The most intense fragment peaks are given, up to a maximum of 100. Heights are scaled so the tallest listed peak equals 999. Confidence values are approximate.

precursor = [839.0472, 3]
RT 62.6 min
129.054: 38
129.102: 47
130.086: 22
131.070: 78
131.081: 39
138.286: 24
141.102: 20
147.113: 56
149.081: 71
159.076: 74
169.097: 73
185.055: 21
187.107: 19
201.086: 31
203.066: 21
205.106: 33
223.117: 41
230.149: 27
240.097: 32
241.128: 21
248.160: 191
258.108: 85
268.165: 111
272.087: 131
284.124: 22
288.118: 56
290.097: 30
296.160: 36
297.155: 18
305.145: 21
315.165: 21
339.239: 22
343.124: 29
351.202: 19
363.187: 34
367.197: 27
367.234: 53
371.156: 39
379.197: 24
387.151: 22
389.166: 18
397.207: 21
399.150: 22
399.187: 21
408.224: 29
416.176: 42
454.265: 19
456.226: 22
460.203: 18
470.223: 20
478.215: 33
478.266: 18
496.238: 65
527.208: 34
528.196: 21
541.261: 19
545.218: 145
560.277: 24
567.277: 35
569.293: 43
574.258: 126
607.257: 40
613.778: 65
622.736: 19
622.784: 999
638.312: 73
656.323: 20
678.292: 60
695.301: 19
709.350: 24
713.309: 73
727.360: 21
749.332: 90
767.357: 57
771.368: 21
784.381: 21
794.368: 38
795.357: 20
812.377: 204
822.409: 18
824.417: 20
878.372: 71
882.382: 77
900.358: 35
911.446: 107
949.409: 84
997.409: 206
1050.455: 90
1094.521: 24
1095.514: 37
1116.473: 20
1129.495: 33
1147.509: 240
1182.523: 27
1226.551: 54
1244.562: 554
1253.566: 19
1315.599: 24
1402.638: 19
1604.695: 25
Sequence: SAEQEPAVVSDSAPPTAEAAEDDTK
Confidence in the match: very strong
Other candidates: none in contention
Modified residues: none | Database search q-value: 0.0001 | Protein's organism: Marchantia polymorpha | Observed mass: 2514.120 Da
Assigned peaks:
129.10,y1-H2O
130.09,y1-NH3
131.08,a2
141.10,internal PA-CO
147.11,y1
159.08,b2
169.10,internal PA
185.06,internal SD-H2O
187.11,internal VS
201.09,internal AE
203.07,internal SD
230.15,y2-H2O
240.10,internal EQ-H2O
248.16,y2
258.11,internal EQ
268.17,internal PAV
272.09,internal SDS-H2O
288.12,b3
290.10,internal SDS
296.16,internal PPT
363.19,y3
367.20,internal APPT
367.23,internal PAVV
371.16,internal DSAP
387.15,internal EQE
389.17,internal VSDS
397.21,internal EPAV
399.15,b4-NH3
399.19,internal PTAE
416.18,b4
454.27,internal PAVVS
460.20,y4-H2O
470.22,internal PTAEA
478.22,y4
496.24,internal PPTAE
527.21,b5-H2O
528.20,b5-NH3
541.26,internal PTAEAA
545.22,b5
567.28,internal PPTAEA
569.29,internal PAVVSD
574.26,y11^2
607.26,y5
613.78,y12-H2O^2
622.78,y12^2
678.29,y6
695.30,b7-H2O
713.31,b7
749.33,y7
784.38,a8
794.37,b8-H2O
795.36,b8-NH3
812.38,b8
878.37,y8
911.45,b9
949.41,y9
1050.46,y10
1129.50,y11-H2O
1147.51,y11
1182.52,b12-H2O
1226.55,y12-H2O
1244.56,y12
1253.57,b13-H2O
1315.60,y13
1402.64,y14
1604.70,y16

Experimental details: The sample derives from Marchantia polymorpha. Cleavage enzyme: trypsin. Measured on Orbitrap Exploris 480 (HCD).